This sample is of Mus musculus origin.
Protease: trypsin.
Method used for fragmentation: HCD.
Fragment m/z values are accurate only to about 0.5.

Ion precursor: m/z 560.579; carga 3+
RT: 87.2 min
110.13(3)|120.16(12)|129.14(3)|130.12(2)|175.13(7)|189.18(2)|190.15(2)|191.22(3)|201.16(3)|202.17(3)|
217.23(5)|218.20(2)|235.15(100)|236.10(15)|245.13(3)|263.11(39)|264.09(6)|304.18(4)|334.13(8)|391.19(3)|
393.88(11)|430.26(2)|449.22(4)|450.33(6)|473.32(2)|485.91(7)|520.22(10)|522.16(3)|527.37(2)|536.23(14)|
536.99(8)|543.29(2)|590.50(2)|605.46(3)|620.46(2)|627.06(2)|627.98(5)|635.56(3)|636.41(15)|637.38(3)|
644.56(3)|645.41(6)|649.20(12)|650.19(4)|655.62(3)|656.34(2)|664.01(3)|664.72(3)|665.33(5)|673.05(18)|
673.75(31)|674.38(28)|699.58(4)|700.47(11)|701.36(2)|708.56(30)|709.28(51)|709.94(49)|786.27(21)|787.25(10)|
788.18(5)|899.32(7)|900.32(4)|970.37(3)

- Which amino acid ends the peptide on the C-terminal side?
  Arginine [R].

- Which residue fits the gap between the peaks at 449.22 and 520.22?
  It works out to 71.00, which fits alanine (A) (residue mass 71.04).

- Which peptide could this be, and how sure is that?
  DFAGW(+31.99)TALHEAC(+57.02)NR
Conf.: 90%
Not ruled out: none in contention

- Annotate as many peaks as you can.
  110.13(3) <immonium H>|120.16(12) <immonium F>|129.14(3) <unassigned>|130.12(2) <unassigned>|175.13(7) <y1>|189.18(2) <unassigned>|190.15(2) <unassigned>|191.22(3) <unassigned>|201.16(3) <unassigned>|202.17(3) <unassigned>|
217.23(5) <unassigned>|218.20(2) <unassigned>|235.15(100) <a2>|236.10(15) <unassigned>|245.13(3) <b2-H2O>|263.11(39) <b2>|264.09(6) <unassigned>|304.18(4) <unassigned>|334.13(8) <b3>|391.19(3) <unassigned>|
393.88(11) <y6^2+>|430.26(2) <unassigned>|449.22(4) <y3>|450.33(6) <y7^2+>|473.32(2) <unassigned>|485.91(7) <y8^2+>|520.22(10) <y4>|522.16(3) <unassigned>|527.37(2) <unassigned>|536.23(14) <y9^2+>|
536.99(8) <unassigned>|543.29(2) <unassigned>|590.50(2) <unassigned>|605.46(3) <unassigned>|620.46(2) <unassigned>|627.06(2) <unassigned>|627.98(5) <unassigned>|635.56(3) <unassigned>|636.41(15) <y10-H2O^2+>|637.38(3) <unassigned>|
644.56(3) <unassigned>|645.41(6) <y10^2+>|649.20(12) <y5>|650.19(4) <y5 M+1>|655.62(3) <unassigned>|656.34(2) <unassigned>|664.01(3) <unassigned>|664.72(3) <unassigned>|665.33(5) <unassigned>|673.05(18) <unassigned>|
673.75(31) <y11^2+>|674.38(28) <unassigned>|699.58(4) <unassigned>|700.47(11) <y12-H2O^2+>|701.36(2) <unassigned>|708.56(30) <unassigned>|709.28(51) <y12^2+>|709.94(49) <unassigned>|786.27(21) <y6>|787.25(10) <y6 M+1>|
788.18(5) <unassigned>|899.32(7) <y7>|900.32(4) <y7 M+1>|970.37(3) <y8>

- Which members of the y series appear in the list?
  y1, y3, y4, y5, y6, y7, y8, y9, y10, y11 and y12.

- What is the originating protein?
  Ankyrin repeat domain-containing protein 11 (Ankrd11, E9Q4F7), residues 198 to 211.

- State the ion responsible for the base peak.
  Peak at m/z 235.15, assigned a2: the first 2 residues (DF), charge 1+, minus CO.

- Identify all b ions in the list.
  b2 and b3.